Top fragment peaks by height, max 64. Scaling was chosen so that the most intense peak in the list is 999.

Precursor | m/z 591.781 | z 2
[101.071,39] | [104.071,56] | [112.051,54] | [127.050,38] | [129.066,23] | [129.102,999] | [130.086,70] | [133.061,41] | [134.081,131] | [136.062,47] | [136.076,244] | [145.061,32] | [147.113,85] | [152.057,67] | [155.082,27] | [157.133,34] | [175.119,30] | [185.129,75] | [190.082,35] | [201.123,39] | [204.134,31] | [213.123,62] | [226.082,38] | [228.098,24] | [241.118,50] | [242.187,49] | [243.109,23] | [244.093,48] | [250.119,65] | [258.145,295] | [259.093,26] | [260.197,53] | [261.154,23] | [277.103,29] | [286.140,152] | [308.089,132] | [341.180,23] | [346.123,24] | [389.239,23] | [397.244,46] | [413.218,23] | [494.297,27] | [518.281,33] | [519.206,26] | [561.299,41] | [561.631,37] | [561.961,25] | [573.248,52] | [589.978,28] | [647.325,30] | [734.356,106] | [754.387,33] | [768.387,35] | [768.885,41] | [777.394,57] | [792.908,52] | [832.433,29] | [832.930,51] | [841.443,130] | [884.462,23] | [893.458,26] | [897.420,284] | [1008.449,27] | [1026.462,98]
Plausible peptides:
* [+57.0215]-VEYSEEELK (0.75)
Precursor neutral mass: 1181.547 Da
Peak annotations: y1+ 147.11, y2+ 260.20, y3+ 389.24, y4+ 518.28, y5+ 647.33, y6+ 734.36, y7+ 897.42, y8+ 1026.46, b2+ 286.14, y1-NH3+ 130.09, y2-H2O+ 242.19, y8-H2O+ 1008.45, a1+ 129.10, a2+ 258.15, internal EE 259.09, internal SEE 346.12, immonium Y 136.08

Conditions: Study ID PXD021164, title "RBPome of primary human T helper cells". The sample derives from Homo sapiens. Conditions of this sample: material: CD4+ T helper cells (TH0 culture); treatment: UV crosslinking; extract: oligo-dT RNA interactome capture eluate, RNase treated. Enzyme: trypsin. Acquisition: HCD on Q Exactive HF.